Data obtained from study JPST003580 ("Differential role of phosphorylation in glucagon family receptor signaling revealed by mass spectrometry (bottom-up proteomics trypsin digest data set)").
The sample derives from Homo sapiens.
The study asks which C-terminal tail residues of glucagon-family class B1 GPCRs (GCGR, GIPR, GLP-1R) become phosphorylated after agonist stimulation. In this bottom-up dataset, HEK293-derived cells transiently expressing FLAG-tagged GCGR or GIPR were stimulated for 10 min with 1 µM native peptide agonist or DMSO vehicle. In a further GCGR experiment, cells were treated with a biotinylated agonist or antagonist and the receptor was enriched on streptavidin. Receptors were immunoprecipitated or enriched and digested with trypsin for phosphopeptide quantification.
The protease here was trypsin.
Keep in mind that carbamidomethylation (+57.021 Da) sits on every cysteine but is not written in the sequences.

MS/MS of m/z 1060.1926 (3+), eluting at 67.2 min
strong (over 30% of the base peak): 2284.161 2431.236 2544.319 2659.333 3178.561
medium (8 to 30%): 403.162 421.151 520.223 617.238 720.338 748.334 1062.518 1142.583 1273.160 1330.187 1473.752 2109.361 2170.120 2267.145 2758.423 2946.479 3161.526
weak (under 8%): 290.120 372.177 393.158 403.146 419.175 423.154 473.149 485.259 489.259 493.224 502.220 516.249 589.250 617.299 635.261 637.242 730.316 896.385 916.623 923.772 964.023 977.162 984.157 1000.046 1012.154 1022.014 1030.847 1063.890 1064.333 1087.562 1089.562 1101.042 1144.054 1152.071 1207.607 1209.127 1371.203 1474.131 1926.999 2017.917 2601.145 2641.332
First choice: TMGMVDIFNGDADLSGMTGSRGLVLSGVLHK
Probability: 90%
Mods: none; Molecular formula: C135H224N38O44S3; Calculated mass: 3177.5621 Da; Precursor error: -1.9 ppm; Residues the ladder does not order: T1-M2, G10-A12, D13-K31
Ions assigned:
b(3) 290.120
a(4) 393.158
b(4)-H2O 403.146
int. GMVD 403.162
int. MGMV 419.175
b(4) 421.151
b(5)-H2O 502.220
b(5) 520.223
b(6)-H2O 617.238
b(6) 635.261
a(7) 720.338
b(7)-H2O 730.316
b(7) 748.334
y(19)^2 964.023
y(23)^2 1142.583
y(24)-NH3^2 1207.607
y(26)^2 1330.187
y(27)-NH3^2 1371.203
y(29)^2 1473.752
y(22) 2170.120
y(23)-NH3 2267.145
y(23) 2284.161
y(24) 2431.236
y(25) 2544.319
y(26)-H2O 2641.332
y(26) 2659.333
y(27) 2758.423
y(29) 2946.479
prec 3178.561